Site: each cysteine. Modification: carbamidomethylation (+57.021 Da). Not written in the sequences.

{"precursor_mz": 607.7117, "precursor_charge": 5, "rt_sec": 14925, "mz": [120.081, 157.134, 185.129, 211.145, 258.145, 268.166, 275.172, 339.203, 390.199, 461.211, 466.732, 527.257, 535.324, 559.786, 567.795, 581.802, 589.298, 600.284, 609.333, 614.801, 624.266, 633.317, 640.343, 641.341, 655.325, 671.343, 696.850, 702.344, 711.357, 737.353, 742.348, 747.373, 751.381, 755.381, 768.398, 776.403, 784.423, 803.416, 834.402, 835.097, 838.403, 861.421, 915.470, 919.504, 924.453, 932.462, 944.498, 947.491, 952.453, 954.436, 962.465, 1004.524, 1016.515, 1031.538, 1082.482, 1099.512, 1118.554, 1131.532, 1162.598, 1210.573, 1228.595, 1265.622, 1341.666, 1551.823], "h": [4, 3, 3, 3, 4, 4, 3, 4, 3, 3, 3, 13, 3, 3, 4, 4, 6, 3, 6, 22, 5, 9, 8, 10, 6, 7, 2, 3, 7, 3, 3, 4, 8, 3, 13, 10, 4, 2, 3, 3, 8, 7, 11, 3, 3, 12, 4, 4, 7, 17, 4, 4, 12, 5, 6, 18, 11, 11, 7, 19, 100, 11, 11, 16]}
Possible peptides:
1. IAAEFNTLYHWHPLLPDTFQIHDQK	99%
Modified residues: none; Formula: C143H204N36O38; Monoisotopic mass: 3033.5137 Da; Error: +2.8 ppm; Bond coverage: 14 of 24; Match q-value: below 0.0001; From protein: Prostaglandin G/H synthase 2 (PTGS2, P35354); Residues: 363-387; Protein's organism: Homo sapiens; Residues the ladder does not order: I1-A2, A3-F5, N6-T7, L8-H12, P13-L14, Q24-K25
Ions assigned:
120.081 → Imm-F
157.134 → a2+
185.129 → b2+
211.145 → internal-PL
258.145 → y2-NH3+
275.172 → y2+
390.199 → y3+
527.257 → y4+
614.801 → y10++
624.266 → internal-YHWH
640.343 → y5+
671.343 → y11++
702.344 → internal-PDTFQI
742.348 → b12++
747.373 → b7+
751.381 → y6-NH3+
768.398 → y6+
776.403 → y13++
835.097 → y20+++
915.470 → y7+
1016.515 → y8+
1131.532 → y9+
1210.573 → y10-H2O+
1228.595 → y10+
1341.666 → y11+
1551.823 → y13+

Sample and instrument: The study covers Homo sapiens and Toxoplasma gondii RH. Recorded for this sample: strain: RH AP2XII-1 mAID / AP2XI-2 mAID; material: infected human foreskin fibroblast cells; genotype: AP2XII-1 and AP2XI-2 conditional double knockdown (auxin-inducible degron); treatment: indole-3-acetic acid (AP2 depletion); time: 48 h; medium: DMEM with 10% fetal bovine serum. Cleavage enzyme: trypsin. The data come from Q Exactive HF.